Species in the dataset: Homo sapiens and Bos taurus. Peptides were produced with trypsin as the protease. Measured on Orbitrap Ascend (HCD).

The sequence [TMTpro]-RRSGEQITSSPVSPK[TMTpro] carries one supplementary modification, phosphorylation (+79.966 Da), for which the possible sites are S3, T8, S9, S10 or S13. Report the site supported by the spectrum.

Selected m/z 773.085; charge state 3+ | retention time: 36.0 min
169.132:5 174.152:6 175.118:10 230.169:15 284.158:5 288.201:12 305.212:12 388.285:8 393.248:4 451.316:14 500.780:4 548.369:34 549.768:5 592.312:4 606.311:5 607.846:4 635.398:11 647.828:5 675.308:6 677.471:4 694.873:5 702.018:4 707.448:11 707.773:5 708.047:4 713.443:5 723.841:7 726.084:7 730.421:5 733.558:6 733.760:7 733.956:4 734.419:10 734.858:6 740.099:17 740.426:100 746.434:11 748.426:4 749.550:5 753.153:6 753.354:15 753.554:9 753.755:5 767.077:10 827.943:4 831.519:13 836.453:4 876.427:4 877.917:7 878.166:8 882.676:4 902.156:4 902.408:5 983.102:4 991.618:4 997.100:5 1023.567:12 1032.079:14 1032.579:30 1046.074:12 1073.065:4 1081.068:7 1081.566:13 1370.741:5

site: S3 | peptide: [TMTpro]-RRS[Phospho]GEQITSSPVSPK[TMTpro]. b6²⁺ at 549.768 and b7²⁺ at 606.311 can be explained by S3 but not by T8. The ions b6²⁺ at 549.768 and b7²⁺ at 606.311 fit S3 and not S9. b6²⁺ at 549.768 and b7²⁺ at 606.311 can be explained by S3 but not by S10.

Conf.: confident, 99%
Peak annotations:
284.158	SPV internal
305.212	tag ion
451.316	y1
500.780	b6-H3PO4²⁺
548.369	y2
549.768	b6²⁺
606.311	b7²⁺
607.846	b8-H3PO4²⁺
635.398	y3
647.828	b8-H2O²⁺
694.873	b10-H3PO4²⁺
734.858	b10-H2O²⁺
740.426	precursor-H3PO4³⁺
767.077	precursor-H2O³⁺
831.519	y5
836.453	b13-H3PO4²⁺
876.427	b13-H2O²⁺